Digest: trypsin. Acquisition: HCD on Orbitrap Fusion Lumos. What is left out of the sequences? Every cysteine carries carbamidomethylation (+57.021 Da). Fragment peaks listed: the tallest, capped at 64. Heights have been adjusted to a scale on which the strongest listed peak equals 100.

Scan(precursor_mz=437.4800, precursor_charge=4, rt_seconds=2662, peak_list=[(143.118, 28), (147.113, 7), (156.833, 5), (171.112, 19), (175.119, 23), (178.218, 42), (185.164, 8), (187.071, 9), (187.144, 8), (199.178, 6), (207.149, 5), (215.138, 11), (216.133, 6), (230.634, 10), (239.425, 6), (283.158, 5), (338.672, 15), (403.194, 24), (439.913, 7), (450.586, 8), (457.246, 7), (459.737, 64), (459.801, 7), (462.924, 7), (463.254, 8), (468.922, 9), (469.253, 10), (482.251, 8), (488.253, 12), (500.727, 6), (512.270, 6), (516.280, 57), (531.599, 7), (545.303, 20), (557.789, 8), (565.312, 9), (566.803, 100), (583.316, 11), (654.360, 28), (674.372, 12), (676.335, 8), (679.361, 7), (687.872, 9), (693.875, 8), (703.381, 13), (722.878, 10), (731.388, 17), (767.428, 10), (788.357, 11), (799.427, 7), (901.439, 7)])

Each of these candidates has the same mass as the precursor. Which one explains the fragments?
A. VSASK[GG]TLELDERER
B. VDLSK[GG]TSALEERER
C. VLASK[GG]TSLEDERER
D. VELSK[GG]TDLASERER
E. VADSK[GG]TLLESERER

E, peptide VADSK[GG]TLLESERER. b and y ions with a match: 2 for A, 2 for B, 2 for C, 5 for D and 11 for E.

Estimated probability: 0.99
Labelled peaks: y9²⁺ 566.803, y7²⁺ 459.737, y8²⁺ 516.280, a2 143.118, y6²⁺ 403.194, y1 175.119, b2 171.112, y11²⁺ 731.388, y5²⁺ 338.672, y6-NH3 788.357, internal-TL 215.138, y3²⁺ 230.634, y11-NH3²⁺ 722.878, y10²⁺ 687.872, internal-AD 187.071, y5 676.335, y9-H2O²⁺ 557.789, internal-TL-CO 187.144, b8-NH3²⁺ 463.254, y10-NH3²⁺ 679.361, y7-NH3 901.439